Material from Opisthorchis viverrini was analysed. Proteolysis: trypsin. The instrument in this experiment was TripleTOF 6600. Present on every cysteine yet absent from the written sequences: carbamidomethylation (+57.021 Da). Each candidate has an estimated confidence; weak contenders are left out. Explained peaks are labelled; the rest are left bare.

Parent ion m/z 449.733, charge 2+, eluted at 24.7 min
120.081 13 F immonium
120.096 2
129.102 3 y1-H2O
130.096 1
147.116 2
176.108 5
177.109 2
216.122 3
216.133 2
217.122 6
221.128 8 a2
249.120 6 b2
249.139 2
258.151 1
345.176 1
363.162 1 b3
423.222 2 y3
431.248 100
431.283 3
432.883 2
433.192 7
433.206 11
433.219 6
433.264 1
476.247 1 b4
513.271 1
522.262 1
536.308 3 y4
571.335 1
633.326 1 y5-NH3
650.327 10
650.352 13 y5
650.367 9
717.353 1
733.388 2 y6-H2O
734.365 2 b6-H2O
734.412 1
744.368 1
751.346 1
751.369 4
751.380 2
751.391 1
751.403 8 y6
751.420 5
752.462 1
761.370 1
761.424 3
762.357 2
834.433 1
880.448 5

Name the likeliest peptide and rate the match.
FTNLFEK (prob. 95%)